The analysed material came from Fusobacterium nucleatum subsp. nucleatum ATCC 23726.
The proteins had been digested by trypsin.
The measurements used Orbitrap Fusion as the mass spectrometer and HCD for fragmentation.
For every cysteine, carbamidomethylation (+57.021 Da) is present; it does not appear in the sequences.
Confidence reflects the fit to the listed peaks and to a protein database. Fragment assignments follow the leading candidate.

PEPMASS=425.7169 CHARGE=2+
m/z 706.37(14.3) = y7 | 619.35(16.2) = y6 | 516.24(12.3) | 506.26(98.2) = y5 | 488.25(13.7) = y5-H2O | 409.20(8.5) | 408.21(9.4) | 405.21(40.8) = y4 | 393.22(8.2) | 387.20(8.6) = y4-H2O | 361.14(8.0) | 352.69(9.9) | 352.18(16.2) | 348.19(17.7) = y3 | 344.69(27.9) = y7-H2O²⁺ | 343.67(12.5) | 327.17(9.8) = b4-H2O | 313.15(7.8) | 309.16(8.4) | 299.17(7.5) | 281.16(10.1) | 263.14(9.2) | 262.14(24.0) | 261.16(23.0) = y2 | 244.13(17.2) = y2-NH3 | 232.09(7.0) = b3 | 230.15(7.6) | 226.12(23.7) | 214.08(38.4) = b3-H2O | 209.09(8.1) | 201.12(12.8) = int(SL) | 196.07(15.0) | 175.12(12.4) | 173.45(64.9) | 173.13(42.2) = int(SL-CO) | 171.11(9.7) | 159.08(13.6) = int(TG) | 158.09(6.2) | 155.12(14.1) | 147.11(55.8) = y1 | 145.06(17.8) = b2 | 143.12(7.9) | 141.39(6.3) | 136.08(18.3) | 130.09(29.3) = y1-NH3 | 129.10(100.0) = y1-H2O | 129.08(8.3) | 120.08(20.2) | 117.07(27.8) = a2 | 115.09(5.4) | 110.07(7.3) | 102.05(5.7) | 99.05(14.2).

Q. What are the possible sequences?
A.
1. GSSLTGSNK 0.99

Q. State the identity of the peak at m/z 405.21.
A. The ion y4 accounts for m/z 405.21: the last 4 residues (GSNK), charge 1+.

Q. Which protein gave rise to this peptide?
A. Outer membrane protein transport protein, Ompp1/FadL/TodX family (HMPREF0397_0080, D5RA45), residues 142 to 150.